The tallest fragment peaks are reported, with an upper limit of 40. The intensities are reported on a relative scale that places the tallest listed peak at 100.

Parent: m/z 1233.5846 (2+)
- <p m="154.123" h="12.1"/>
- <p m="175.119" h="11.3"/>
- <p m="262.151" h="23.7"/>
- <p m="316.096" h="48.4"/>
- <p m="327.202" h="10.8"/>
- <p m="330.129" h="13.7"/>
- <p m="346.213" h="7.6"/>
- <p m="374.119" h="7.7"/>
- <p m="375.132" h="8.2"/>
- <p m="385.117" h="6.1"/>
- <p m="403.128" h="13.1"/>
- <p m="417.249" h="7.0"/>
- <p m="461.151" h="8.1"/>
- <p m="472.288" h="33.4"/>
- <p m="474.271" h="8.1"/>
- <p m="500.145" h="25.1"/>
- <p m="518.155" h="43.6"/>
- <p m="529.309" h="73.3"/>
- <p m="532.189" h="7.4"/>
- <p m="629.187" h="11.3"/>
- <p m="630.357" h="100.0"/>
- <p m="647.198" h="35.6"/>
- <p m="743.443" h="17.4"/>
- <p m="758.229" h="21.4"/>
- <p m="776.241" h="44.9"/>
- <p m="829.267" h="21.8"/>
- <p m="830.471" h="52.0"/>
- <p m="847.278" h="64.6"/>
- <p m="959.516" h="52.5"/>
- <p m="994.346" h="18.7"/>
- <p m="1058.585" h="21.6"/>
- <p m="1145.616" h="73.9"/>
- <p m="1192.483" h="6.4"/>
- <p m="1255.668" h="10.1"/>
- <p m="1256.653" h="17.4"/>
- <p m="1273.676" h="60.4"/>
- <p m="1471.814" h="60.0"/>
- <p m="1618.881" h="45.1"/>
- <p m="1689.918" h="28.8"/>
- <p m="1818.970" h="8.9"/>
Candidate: QGMSDEEAFK[Butyryl]QSVESITGPISR
Assignment confidence: 90%
Other candidates: n/a
Modified residues: butyrylation on K10
Elemental formula: C104H168N28O39S
Share of listed intensity explained: 66%
Backbone bonds with an ion: 15 of 21
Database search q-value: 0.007
From protein: Acetohydroxy-acid reductoisomerase (CHLRE_10g434750v5, A8IAT4)
Species: Chlamydomonas reinhardtii
Order not shown by the fragments: Q1-E6, P19-I20
Peaks accounted for: 630.357 (y6) | 1145.616 (y11) | 529.309 (y5) | 1273.676 (y12) | 1471.814 (y13) | 959.516 (y9) | 830.471 (y8) | 1618.881 (y14) | 472.288 (y4) | 1689.918 (y15) | 262.151 (y2) | 1058.585 (y10) | 1256.653 (y12-NH3) | 743.443 (y7) | 330.129 (internal-EEA) | 175.119 (y1) | 327.202 (internal-K[Butyryl]Q) | 1255.668 (y12-H2O) | 1818.970 (y16) | 474.271 (internal-FK[Butyryl]Q) | 461.151 (internal-SDEE) | 374.119 (internal-DEE) | 346.213 (internal-FK[Butyryl]) | 417.249 (internal-AFK[Butyryl])

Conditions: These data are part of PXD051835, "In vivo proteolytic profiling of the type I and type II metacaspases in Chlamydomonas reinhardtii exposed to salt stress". The sample is from Chlamydomonas reinhardtii. The study maps in vivo protease substrates of the two metacaspases (type I and type II) of the green alga Chlamydomonas reinhardtii under standard conditions and salt stress. Wild type and each metacaspase mutant were differentially labelled at protein N-termini, mixed 1:1, and N-terminal peptides enriched, giving four mixed samples (two mutants by two conditions). Sample details: material: cells; extract: N-terminal peptides enriched by strong cation exchange; mix: wild type (light label) and metacaspase mutant (heavy label). The digestion used trypsin. Recorded with HCD fragmentation (instrument: Q Exactive HF).